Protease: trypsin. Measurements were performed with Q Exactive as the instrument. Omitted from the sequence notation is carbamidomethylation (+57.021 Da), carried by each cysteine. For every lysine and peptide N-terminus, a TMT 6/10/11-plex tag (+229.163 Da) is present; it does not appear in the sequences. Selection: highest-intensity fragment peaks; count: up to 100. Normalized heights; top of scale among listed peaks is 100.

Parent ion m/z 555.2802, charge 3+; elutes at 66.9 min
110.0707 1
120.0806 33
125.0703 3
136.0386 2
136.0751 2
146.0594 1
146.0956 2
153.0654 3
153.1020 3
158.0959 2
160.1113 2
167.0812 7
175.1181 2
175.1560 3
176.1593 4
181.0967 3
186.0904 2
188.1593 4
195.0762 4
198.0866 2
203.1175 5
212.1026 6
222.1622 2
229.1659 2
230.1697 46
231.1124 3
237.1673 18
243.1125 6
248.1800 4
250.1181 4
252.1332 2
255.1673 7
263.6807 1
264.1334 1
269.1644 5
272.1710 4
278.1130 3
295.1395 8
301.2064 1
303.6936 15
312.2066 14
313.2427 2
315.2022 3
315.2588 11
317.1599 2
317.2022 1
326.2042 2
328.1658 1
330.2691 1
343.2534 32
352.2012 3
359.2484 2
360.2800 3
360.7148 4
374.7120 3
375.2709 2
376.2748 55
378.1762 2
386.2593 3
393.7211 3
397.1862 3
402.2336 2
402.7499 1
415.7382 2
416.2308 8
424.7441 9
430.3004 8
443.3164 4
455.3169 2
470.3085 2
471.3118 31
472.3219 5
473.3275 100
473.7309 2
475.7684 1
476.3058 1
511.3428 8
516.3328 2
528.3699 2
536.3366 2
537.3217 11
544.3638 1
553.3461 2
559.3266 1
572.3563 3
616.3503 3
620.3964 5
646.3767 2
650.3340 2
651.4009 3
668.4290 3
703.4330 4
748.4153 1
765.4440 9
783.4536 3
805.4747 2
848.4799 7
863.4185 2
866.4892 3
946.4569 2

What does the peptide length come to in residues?
9 residues in total.

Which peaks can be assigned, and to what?
120.0806	F immonium
212.1026	int PN
230.1697	tag ion
237.1673	y2 2+
315.2588	a1
343.2534	b1
359.2484	y1-NH3
376.2748	y1
443.3164	a2
455.3169	y2-H2O
471.3118	b2
473.3275	y2
620.3964	y3
651.4009	b4-H3PO4
703.4330	y4-H3PO4
765.4440	b5-H3PO4
863.4185	b5
946.4569	b6-H3PO4

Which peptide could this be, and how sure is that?
LQT(+79.97)PNT(+79.97)FPK
Estimated confidence: near certain, 99%